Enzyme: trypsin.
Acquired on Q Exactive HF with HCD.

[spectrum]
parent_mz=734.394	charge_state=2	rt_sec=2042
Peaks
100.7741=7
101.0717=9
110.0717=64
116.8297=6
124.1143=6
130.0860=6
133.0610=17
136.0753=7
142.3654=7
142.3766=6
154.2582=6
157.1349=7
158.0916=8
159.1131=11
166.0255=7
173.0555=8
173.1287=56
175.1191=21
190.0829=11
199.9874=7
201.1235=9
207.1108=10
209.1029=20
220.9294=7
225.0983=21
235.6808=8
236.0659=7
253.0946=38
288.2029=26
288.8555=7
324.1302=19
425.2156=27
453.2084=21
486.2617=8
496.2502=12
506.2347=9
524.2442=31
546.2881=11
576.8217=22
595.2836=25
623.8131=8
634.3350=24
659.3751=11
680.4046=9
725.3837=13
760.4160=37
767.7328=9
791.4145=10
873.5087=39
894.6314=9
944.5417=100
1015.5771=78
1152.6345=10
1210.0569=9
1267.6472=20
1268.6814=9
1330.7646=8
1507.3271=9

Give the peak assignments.
ion	m/z
y1 +R	175.1191
y2 +L	288.2029
y4 +EE	546.2881
y5 +L	659.3751
y6 +T	760.4160
y7 +I	873.5087
y8 +A	944.5417
y9 +A	1015.5771
y10 +H	1152.6345
y10^2+	576.8217
y11^2+ +D	634.3350
b2 +TV	201.1235
b4 +DH	453.2084
b5 +A	524.2442
b6 +A	595.2836
y1-17	158.0916
b5-18	506.2347
a2	173.1287
a4	425.2156
a5	496.2502
parent-18^2+	725.3837
internal HA	209.1029
internal DH-28	225.0983
internal DH	253.0946
internal DHA	324.1302
imm. H	110.0717

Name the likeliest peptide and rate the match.
TVDHAAITLEELR, probability 0.99

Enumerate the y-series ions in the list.
y1, y2, y4, y5, y6, y7, y8, y9, y10 and y11.